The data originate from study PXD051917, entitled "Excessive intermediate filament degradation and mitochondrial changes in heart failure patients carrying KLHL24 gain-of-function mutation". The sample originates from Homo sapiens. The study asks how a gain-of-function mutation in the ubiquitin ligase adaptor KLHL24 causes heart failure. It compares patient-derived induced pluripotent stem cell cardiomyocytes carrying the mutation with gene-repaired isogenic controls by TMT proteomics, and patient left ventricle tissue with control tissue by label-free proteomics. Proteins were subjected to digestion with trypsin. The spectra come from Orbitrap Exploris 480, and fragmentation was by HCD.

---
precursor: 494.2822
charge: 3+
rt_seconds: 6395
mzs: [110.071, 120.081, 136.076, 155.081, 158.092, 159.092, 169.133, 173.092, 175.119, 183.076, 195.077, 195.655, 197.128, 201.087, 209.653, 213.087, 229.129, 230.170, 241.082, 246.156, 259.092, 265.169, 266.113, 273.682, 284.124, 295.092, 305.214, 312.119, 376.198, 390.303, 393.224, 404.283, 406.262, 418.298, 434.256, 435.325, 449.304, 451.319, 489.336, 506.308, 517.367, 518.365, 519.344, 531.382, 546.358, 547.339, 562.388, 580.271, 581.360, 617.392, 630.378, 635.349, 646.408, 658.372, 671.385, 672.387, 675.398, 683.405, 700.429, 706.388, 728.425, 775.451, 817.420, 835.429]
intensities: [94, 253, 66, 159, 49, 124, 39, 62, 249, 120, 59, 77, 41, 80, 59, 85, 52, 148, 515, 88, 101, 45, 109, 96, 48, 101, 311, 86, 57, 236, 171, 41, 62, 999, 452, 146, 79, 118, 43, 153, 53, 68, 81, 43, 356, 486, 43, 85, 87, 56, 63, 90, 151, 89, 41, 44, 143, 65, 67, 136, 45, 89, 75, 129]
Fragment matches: 175.119: y1, 246.156: y2, 393.224: y3, 506.308: y4, 635.349: y5, 706.388: y6, 835.429: y7, 434.256: b1, 547.339: b2, 646.408: b3, 775.451: b4, 158.092: y1-NH3, 229.129: y2-NH3, 376.198: y3-NH3, 817.420: y7-H2O, 406.262: a1, 519.344: a2, 120.081: imm(F), 305.214: cleaved tag
Top hit: [+304.2071]-ELVEAELFAR [very high]
Mods: a TMTpro tag on the N-terminus | Molecular formula: C61[13C]7H110N14[15N]2O20 | Matched intensity: 37% | Bonds covered: 9 of 9 | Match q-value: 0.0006 | Source protein: E3 ubiquitin-protein ligase RNF14 (RNF14, Q9UBS8) | Residues: 281-290 | Observed mass: 1479.825 Da